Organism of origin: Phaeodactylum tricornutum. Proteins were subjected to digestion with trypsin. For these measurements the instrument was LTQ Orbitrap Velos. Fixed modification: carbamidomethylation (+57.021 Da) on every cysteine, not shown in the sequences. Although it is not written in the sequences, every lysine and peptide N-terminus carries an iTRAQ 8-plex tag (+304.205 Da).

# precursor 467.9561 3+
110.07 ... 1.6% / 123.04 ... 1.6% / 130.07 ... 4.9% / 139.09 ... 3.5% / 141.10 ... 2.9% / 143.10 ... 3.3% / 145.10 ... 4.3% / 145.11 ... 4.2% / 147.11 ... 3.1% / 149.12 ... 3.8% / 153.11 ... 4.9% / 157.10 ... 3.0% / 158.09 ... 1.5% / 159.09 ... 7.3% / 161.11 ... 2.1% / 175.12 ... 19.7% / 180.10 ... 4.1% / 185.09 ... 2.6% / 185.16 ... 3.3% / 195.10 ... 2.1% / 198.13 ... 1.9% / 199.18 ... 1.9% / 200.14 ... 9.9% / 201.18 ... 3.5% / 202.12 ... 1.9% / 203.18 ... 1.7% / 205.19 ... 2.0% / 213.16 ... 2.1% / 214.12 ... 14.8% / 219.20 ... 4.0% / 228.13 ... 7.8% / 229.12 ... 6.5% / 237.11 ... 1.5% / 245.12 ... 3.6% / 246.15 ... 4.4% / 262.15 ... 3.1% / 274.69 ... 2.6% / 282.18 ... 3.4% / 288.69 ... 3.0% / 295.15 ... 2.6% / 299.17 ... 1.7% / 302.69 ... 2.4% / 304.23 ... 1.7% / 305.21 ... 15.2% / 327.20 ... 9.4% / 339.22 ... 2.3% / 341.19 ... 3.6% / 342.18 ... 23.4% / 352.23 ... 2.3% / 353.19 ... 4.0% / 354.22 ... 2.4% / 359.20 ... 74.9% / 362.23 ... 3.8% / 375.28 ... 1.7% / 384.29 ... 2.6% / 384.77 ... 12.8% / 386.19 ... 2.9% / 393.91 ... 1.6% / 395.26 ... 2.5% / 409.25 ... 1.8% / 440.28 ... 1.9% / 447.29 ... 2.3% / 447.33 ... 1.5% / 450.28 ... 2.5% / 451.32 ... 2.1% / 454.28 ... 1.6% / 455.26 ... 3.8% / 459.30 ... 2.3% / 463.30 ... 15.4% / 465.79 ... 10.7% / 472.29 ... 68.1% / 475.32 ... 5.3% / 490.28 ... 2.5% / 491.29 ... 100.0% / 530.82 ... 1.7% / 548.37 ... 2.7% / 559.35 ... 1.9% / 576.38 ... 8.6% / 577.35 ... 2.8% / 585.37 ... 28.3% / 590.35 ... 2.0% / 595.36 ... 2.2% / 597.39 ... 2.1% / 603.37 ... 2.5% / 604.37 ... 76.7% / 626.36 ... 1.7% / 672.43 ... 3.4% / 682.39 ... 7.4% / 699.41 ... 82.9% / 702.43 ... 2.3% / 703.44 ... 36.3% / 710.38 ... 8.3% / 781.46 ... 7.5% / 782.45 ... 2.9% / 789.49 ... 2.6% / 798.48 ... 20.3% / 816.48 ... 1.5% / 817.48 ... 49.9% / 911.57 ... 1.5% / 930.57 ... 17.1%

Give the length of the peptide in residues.
9 residues long.

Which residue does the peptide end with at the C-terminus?
Arginine [R].

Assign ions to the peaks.
int PS-CO 157.10; y1-NH3 158.09; imm. W 159.09; y1 175.12; y3++ 180.10; int PS 185.09; int IV-CO 185.16; int IV 213.16; int VN 214.12; y4-NH3++ 228.13; y2-NH3 245.12; y2 262.15; tag ion 305.21; int IVN 327.20; y3-H2O 341.19; y3-NH3 342.18; y3 359.20; int IVNL 440.28; y4-H2O 454.28; y4-NH3 455.26; a1 463.30; y4 472.29; b1 491.29; a2 576.38; y5 585.37; b2 604.37; y6-NH3 682.39; y6 699.41; b3 703.44; y7-NH3 781.46; a4 789.49; y7 798.48; b4 817.48; y8 911.57; b5 930.57

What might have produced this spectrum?
1) WIVNLLPSR (99%)

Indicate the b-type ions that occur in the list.
b1, b2, b3, b4 and b5.